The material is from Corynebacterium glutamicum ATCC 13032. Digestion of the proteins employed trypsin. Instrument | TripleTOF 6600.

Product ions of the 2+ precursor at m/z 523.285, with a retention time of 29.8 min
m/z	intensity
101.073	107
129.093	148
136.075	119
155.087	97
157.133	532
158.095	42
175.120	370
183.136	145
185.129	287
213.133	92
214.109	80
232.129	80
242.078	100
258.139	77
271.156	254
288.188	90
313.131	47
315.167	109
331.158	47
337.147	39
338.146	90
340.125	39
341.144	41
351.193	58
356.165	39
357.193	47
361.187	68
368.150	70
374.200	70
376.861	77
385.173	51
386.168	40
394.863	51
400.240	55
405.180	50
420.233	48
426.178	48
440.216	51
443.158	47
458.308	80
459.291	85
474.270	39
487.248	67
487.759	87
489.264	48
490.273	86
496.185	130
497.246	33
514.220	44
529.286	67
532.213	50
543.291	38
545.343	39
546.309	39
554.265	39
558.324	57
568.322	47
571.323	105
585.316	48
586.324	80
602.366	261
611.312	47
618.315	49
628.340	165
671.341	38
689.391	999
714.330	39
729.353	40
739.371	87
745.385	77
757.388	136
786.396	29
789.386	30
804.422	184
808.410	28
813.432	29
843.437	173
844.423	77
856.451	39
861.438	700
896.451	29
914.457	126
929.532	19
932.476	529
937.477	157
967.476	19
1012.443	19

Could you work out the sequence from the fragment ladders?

Neutral precursor mass: 1044.555 Da, from m/z 523.285 at charge 2+.

From the C-terminus, the y series, with water plus one proton (19.018) as its origin:
y1 175.120: +156.102 = R
y ion 458.308: +283.188 = a gap, left open
y ion 545.343: +87.035 = S
y ion 602.366: +57.023 = G
y ion 689.391: +87.025 = S
y ion 804.422: +115.031 = D
y ion 861.438: +57.016 = G
y ion 932.476: +71.038 = A
MH+ exceeds the last y ion by 113.09, corresponding to L/I

Sequence with mass gaps: LAGDSGS[gap 283.188]R. L = Leu or Ile.

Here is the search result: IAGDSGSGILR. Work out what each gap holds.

283.188 Da is GIL, whose residues add up to 283.190.
Peptide mass: 1044.556 Da (calculated).

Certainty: 0.99
Marked peaks: y1 at 175.120 | y4 at 458.308 | y5 at 545.343 | y6 at 602.366 | y7 at 689.391 | y8 at 804.422 | y9 at 861.438 | y10 at 932.476 | b2 at 185.129 | y1-NH3 at 158.095 | y8-H2O at 786.396 | y9-H2O at 843.437 | y9-NH3 at 844.423 | y10-H2O at 914.457 | a2 at 157.133
Probable second peptide in the scan: KEGATVQVEGPIEGR (3+, m/z 523.94): b3 at 315.167 | y4 at 474.270 | b5 at 487.248 | y5 at 571.323 | b6 at 586.324 | y6 at 628.340 | y7 at 757.388 | y8 at 856.451